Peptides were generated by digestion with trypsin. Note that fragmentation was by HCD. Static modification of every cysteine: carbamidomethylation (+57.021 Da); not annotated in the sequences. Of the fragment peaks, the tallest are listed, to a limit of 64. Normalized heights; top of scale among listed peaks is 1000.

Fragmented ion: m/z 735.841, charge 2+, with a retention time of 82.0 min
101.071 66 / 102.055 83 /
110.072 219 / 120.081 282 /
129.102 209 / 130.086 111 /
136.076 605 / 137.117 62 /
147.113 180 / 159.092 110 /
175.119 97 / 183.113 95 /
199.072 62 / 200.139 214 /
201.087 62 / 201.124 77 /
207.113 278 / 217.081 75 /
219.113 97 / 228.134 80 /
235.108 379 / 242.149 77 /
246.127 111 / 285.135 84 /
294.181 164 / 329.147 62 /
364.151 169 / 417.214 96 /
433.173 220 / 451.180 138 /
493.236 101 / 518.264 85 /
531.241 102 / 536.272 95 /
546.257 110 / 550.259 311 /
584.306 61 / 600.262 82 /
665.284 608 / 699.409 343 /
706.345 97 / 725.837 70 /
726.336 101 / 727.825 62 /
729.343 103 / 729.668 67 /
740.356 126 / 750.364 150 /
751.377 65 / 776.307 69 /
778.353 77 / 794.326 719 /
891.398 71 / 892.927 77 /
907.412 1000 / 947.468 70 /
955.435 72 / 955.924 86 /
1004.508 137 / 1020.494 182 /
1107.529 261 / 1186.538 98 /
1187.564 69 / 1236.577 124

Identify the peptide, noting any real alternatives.
YAESILEN[Deamidated]GSSSGR
Probability correct: 99%

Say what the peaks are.
907.412 is y(9) | 794.326 is y(8) | 665.284 is y(7) | 136.076 is Imm-Y | 235.108 is b(2) | 550.259 is y(6) | 207.113 is a(2) | 1107.529 is y(11) | 433.173 is b(4)-18 | 1020.494 is y(10) | 364.151 is b(3) | 451.180 is b(4) | 1236.577 is y(12) | 546.257 is b(5)-18 | 493.236 is y(5) | 175.119 is y(1) | 183.113 is int(SI-18) | 102.055 is Imm-E | 201.124 is int(SI) | 217.081 is int(ES) | 201.087 is int(AE) | 199.072 is int(ES-18)

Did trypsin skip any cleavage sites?
Missed sites: 0.

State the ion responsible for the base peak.
m/z 907.412 corresponds to y(9), i.e. the last 9 residues (LENGSSSGR), charge 1+.